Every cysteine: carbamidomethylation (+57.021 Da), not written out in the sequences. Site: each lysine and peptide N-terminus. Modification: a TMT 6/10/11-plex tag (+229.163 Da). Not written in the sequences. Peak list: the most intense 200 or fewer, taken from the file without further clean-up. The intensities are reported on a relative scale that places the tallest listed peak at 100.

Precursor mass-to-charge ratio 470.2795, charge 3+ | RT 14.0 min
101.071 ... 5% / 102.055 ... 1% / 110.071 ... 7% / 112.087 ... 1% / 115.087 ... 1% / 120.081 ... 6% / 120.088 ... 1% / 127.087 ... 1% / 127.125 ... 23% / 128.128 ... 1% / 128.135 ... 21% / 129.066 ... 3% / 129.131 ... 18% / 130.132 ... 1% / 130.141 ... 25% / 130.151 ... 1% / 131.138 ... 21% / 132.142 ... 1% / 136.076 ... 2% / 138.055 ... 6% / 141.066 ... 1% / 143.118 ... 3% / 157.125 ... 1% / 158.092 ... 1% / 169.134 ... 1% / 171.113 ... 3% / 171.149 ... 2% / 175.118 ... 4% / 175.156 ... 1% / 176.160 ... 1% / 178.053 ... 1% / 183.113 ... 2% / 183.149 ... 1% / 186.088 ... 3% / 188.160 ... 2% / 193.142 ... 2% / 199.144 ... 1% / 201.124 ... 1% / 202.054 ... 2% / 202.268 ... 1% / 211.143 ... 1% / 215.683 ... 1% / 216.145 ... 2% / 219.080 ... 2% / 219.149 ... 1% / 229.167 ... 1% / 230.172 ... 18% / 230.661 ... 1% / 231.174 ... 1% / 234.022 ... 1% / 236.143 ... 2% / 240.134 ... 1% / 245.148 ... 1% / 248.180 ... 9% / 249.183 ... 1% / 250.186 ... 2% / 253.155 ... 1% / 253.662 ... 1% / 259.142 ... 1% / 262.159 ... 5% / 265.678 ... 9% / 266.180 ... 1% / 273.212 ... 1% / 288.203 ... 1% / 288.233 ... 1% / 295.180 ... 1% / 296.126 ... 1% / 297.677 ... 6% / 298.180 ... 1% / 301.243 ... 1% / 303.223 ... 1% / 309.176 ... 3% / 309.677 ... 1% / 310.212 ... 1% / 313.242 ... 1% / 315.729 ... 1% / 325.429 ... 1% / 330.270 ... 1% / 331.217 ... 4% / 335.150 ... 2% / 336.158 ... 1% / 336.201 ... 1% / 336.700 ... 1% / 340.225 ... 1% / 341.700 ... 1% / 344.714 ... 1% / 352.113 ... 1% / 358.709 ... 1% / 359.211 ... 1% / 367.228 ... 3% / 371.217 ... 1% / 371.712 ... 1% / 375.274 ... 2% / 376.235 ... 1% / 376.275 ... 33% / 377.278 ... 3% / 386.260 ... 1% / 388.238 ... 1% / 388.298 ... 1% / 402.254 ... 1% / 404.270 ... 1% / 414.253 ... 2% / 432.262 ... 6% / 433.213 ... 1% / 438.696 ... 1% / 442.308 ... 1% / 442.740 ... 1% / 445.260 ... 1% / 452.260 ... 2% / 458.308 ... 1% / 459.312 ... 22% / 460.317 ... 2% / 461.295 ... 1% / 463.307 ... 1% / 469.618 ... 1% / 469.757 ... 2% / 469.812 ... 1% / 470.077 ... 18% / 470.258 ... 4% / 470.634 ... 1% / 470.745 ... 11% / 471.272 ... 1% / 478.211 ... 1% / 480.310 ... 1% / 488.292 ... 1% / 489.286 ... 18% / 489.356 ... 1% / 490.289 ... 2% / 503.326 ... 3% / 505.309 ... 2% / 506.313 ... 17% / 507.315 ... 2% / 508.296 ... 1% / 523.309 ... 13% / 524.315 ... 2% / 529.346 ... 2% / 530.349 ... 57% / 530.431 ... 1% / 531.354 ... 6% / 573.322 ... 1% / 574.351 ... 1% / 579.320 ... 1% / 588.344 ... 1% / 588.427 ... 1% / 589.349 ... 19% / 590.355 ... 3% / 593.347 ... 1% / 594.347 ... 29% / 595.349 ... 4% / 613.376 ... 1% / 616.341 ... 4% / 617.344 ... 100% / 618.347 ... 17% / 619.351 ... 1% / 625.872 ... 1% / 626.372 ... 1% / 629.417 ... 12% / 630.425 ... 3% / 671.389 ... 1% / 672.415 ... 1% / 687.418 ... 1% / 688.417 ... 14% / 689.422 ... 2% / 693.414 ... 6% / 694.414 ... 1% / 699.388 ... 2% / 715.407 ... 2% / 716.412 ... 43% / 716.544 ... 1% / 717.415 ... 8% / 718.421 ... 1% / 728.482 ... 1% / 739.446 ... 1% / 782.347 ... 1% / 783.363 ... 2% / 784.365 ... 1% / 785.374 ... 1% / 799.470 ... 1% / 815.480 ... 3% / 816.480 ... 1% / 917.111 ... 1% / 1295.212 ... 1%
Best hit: TTGQVVAM(+15.99)K
Probability: 99%
Modifications: oxidation on M8 | Calculated monoisotopic mass: 1407.8161 Da | Intensity explained: 74% | Backbone bonds with an ion: 8 of 8 | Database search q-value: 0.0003 | Taxon: Gallus gallus
Peak assignments: 617.344 b4 | 530.349 y3-64 | 716.412 b5 | 376.275 y1 | 594.347 y3 | 130.141 tag reporter | 127.125 tag reporter | 459.312 y2-64 | 131.138 tag reporter | 128.135 tag reporter | 589.349 a4 | 489.286 b3 | 230.172 whole tag | 129.131 tag reporter | 618.347 b4 isotope | 688.417 a5 | 523.309 y2 | 629.417 y4-64 | 265.678 y3-64^2 | 717.415 b5 isotope | 531.354 y3-64 isotope | 432.262 b2 | 297.677 y3^2 | 693.414 y4 | 101.071 imm. Q | 262.159 y2^2 | 595.349 y3 isotope | 331.217 b1 | 377.278 y1 isotope | 815.480 b6 | 143.118 int(VA-28) | 590.355 a4 isotope | 630.425 y4-64 isotope | 171.113 int(VA) | 186.088 int(GQ) | 171.149 int(VV-28) | 689.422 a5 isotope | 524.315 y2 isotope | 414.253 b2-18 | 490.289 b3 isotope | 460.317 y2-64 isotope | 699.388 b5-17 | 452.260 y6-17^2 | 219.080 int(AM(+15.99)) | 619.351 b4 2nd isotope | 728.482 y5-64 | 158.092 int(GQ-28) | 694.414 y4 isotope | 298.180 y3^2 isotope | 132.142 tag reporter isotope | 718.421 b5 2nd isotope | 303.223 a1 | 231.174 whole tag isotope | 404.270 a2 | 816.480 b6 isotope | 266.180 y3-64^2 isotope | 130.132 tag reporter | 199.144 int(VV) | 461.295 a3 | 128.128 tag reporter

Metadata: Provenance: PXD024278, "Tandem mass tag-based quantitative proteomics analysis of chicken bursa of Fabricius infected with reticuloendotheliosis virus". Source species: Gallus gallus. Sample details: strain: specific-pathogen-free chicken; material: bursa of Fabricius; fraction: 8. Proteolytic enzyme: trypsin. Fragmentation was carried out by HCD, with Q Exactive Plus as the instrument.